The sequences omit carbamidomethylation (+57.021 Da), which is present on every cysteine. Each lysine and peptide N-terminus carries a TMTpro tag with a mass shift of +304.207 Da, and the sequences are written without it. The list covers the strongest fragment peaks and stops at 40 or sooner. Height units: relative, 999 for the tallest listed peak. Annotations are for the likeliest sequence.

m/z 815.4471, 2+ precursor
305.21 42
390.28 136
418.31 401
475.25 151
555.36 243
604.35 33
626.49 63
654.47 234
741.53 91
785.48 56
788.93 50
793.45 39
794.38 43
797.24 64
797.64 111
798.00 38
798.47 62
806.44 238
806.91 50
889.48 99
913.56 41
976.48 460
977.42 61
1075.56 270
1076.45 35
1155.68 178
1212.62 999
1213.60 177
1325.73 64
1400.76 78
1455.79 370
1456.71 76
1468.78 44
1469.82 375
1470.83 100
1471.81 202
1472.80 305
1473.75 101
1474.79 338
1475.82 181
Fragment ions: 390.28: a1, 418.31: b1, 475.25: y4, 555.36: b2, 604.35: y5, 626.49: a3, 654.47: b3, 741.53: b4, 794.38: b5-H2O, 806.44: precursor-H2O²⁺, 889.48: y8, 913.56: b6, 976.48: y9, 977.42: y9 13C, 1075.56: y10, 1076.45: y10 13C, 1155.68: b8, 1212.62: y11, 1213.60: y11 13C, 1455.79: b11, 1456.71: b11 13C
Putative peptide: IHVSATLENADR [very high]
PTMs: only the fixed ones; Molecular formula: C63[13C]7H117N19[15N]2O23; Monoisotopic mass: 1628.8807 Da; Precursor error: -0.6 ppm; Explained intensity: 66%; Cleavages seen: 8 of 11; Protein match: non-specific serine/threonine protein kinase (KY5_2389c, A0A291Q7F2); Location: 75-86; Taxon: Streptomyces formicae; Observed mass: 1628.880 Da; Stretches of unproven order: A5-T6, N9-D11

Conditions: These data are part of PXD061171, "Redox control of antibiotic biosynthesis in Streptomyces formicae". The sample comes from Streptomyces formicae. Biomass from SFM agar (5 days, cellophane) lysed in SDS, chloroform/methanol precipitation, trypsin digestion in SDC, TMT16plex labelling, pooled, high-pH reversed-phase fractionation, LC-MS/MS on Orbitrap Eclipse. Sample details: material: whole-cell biomass; medium: SFM agar; time: 5 days growth. Cleaved with trypsin. Acquisition: CID on Orbitrap Eclipse. Fragment masses are of low resolution, good to about 0.5 m/z.